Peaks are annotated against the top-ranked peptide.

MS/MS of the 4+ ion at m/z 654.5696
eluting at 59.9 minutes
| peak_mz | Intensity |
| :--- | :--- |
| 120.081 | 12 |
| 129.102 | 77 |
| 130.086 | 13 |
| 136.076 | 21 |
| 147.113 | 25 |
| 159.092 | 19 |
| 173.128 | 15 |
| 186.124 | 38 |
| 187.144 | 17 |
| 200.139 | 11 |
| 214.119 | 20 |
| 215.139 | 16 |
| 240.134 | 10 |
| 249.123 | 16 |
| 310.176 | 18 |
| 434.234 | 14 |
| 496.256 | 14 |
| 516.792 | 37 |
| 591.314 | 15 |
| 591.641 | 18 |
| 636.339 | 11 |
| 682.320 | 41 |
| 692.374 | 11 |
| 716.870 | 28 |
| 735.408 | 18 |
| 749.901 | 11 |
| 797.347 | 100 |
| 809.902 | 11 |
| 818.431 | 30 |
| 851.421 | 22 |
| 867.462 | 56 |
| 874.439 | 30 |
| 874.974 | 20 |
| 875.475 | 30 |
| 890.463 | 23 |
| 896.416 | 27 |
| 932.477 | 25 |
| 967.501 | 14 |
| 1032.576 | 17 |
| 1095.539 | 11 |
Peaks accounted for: 120.08: immonium F, 129.10: y1-H2O, 130.09: y1-NH3, 136.08: immonium Y, 147.11: y1, 159.09: immonium W, 249.12: int. TF, 310.18: y2, 496.26: y3, 591.31: b5, 682.32: y5, 716.87: b13^2, 797.35: y6, 809.90: b15^2, 851.42: b16-H2O^2, 890.46: b8, 896.42: y7
Best hit: KDTFVEGIKLGEDEGTVDGEWYK, highly likely, 90%
Theoretical neutral mass: 2614.2439 Da | Backbone bonds with an ion: 10 of 22 | Observed mass: 2614.249 Da | Order not fixed by the main ion series: K1-V5, E6-I8, K9-D13, E14-G15, G19-E20

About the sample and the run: The study covers Sulfurospirillum multivorans and Sulfurospirillum cavolei NBRC 109482. Sample conditions: material: cells; extract: crude extract, short SDS gel cleanup. Digested with trypsin. Instrument: Orbitrap Fusion (fragmentation by HCD).